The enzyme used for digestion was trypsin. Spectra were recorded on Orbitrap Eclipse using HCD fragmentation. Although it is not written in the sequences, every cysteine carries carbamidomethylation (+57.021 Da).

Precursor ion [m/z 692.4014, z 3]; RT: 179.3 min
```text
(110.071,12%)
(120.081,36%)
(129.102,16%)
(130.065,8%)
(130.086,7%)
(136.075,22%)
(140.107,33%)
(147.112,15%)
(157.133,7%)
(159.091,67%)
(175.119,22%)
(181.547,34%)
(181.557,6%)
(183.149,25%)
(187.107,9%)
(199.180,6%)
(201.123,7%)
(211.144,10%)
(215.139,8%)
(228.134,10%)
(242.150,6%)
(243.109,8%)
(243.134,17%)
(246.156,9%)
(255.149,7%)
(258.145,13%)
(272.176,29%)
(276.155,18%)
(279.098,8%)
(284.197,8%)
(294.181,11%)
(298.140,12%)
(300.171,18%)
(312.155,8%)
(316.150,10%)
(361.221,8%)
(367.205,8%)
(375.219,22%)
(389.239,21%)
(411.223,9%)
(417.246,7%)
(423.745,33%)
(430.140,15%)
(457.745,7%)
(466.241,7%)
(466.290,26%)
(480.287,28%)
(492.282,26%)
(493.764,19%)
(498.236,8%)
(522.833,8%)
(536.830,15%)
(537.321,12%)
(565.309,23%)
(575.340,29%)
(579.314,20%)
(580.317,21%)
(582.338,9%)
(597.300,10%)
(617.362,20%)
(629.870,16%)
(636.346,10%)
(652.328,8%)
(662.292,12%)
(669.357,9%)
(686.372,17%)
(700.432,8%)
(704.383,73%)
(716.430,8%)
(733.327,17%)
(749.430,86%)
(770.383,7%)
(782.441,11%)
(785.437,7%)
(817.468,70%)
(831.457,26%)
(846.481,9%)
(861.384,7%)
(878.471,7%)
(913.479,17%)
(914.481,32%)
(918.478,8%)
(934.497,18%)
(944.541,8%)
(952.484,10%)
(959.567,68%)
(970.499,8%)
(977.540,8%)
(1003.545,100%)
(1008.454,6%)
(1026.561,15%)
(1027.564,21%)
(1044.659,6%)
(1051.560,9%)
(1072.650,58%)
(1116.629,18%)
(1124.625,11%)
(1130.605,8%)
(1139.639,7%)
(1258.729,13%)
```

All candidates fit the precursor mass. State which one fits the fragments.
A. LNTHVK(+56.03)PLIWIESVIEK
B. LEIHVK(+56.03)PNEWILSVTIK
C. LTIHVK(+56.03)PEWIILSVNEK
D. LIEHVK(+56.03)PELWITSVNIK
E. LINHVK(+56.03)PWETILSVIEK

A, that is, LNTHVK(+56.03)PLIWIESVIEK.

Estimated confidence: probable
Peak identities:
110.071 → imm(H)
129.102 → y1-H2O
130.086 → y1-NH3
147.112 → y1
159.091 → imm(W)
183.149 → int PL-CO
187.107 → int SV
211.144 → int PL
215.139 → int IE-CO
228.134 → b2
243.134 → int IE
258.145 → y2-H2O
272.176 → int IW-CO
276.155 → y2
284.197 → int VK(+56.03)
298.140 → int ESV-H2O
300.171 → int IW
312.155 → b3-NH3
316.150 → int ESV
375.219 → b6^2
389.239 → y3
423.745 → b7^2
466.241 → b4
480.287 → b8^2
493.764 → y8-NH3^2
536.830 → b9^2
565.309 → b5
575.340 → y5
629.870 → b10^2
686.372 → y6-H2O
704.383 → y6
749.430 → b6
785.437 → b13-H2O^2
817.468 → y7
846.481 → b7
959.567 → b8
1003.545 → y8
1044.659 → a9
1072.650 → b9
1116.629 → y9
1258.729 → b10